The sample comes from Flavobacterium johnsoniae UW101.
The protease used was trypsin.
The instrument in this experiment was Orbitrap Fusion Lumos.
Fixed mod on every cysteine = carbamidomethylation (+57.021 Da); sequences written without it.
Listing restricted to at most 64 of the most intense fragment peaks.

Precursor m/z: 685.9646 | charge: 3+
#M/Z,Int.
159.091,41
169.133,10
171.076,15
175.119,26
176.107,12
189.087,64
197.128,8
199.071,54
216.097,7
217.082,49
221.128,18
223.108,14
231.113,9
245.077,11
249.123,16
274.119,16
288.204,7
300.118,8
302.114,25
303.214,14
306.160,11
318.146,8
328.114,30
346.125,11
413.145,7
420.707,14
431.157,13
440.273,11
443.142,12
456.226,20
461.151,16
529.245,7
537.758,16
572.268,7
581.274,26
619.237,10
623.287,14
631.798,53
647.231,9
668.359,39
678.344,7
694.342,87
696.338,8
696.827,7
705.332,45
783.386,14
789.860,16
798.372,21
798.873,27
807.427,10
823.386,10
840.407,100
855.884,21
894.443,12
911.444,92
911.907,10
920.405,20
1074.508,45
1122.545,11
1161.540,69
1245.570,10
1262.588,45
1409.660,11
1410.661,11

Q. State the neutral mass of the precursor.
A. Subtract 1.00728 from the m/z and multiply the result by 3: 2054.872 Da.

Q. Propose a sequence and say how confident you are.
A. DTEDWFTSYAGDNNHKR (prob. 0.99)

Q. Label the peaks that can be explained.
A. 159.091 is imm. W, 175.119 is y1, 189.087 is a2, 199.071 is b2-18, 217.082 is b2, 221.128 is FT-28 internal, 231.113 is FT-18 internal, 245.077 is ED internal, 249.123 is FT internal, 274.119 is DW-28 internal, 302.114 is DW internal, 303.214 is y2, 328.114 is b3-18, 346.125 is b3, 413.145 is EDW-18 internal, 420.707 is y7^2+, 431.157 is EDW internal, 440.273 is y3, 443.142 is b4-18, 456.226 is y8^2+, 461.151 is b4, 529.245 is y9-17^2+, 537.758 is y9^2+, 572.268 is y10-18^2+, 581.274 is y10^2+, 619.237 is a5, 623.287 is y11-17^2+, 631.798 is y11^2+, 647.231 is b5, 668.359 is y5, 705.332 is y12^2+, 783.386 is y6, 789.860 is y13-17^2+, 798.372 is y13^2+, 798.873 is y13^2+ isotope, 823.386 is y7-17, 840.407 is y7, 855.884 is y14^2+, 911.444 is y8, 920.405 is y15^2+, 1074.508 is y9, 1161.540 is y10, 1245.570 is y11-17, 1262.588 is y11, 1409.660 is y12, 1410.661 is y12 isotope

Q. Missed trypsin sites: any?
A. It contains 1, located after K16.

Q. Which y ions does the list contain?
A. y1, y2, y3, y5, y6, y7, y8, y9, y10, y11, y12, y13, y14 and y15.

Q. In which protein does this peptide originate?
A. YD repeat protein (Fjoh_0606, A5FMC0), residues 2338 to 2354.